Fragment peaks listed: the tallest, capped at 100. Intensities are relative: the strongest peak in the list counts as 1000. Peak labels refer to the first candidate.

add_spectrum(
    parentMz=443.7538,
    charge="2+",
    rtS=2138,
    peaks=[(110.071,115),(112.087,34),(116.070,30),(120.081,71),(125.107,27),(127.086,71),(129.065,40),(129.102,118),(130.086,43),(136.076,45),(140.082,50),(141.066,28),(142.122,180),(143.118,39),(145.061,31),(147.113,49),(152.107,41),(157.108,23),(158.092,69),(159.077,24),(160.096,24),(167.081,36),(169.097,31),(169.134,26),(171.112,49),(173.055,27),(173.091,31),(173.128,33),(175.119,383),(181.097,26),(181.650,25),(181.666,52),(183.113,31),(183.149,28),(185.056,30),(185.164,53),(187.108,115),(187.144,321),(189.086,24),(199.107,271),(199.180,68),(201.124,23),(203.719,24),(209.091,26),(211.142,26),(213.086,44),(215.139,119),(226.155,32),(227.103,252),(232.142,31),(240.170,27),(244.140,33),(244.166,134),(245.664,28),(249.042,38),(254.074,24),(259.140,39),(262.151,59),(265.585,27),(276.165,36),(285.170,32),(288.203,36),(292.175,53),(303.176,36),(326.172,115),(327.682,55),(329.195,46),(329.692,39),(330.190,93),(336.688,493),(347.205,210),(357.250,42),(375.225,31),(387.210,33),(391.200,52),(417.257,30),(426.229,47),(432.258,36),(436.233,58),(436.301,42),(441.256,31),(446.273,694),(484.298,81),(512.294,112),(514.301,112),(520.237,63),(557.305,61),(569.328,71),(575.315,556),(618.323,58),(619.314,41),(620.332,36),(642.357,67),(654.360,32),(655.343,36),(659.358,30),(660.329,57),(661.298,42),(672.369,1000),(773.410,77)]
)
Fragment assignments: 175.119 y1 +R; 276.165 y2 +T; 347.205 y3 +A; 446.273 y4 +V; 575.315 y5 +E; 672.369 y6 +P; 336.688 y6^2; 773.410 y7 +T; 387.210 y7^2; 215.139 b2 +IT; 157.108 y1-H2O; 158.092 y1-NH3; 259.140 y2-NH3; 329.195 y3-H2O; 557.305 y5-H2O; 654.360 y6-H2O; 655.343 y6-NH3; 327.682 y6-H2O^2; 187.144 a2; 143.118 int VA-CO; 171.112 int VA; 173.091 int AT; 181.097 int TP-H2O; 199.107 int TP; 209.091 int PE-H2O; 227.103 int PE; 326.172 int PEV; 112.087 immonium R-NH3
Peptide matches: {"ITPEVATR": "99%"}
Theoretical neutral mass: 885.4920 Da | Precursor error: +1.2 ppm | Source protein: Mycofactocin maturase MftC (mftC, P9WJ79) | Organism: Mycobacterium tuberculosis | Observed mass: 885.493 Da

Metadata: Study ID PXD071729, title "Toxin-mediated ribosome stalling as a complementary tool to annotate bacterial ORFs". Sample source (organism): Mycobacterium tuberculosis H37Rv. The peptides result from digestion with trypsin. The measurements were made on Orbitrap Eclipse.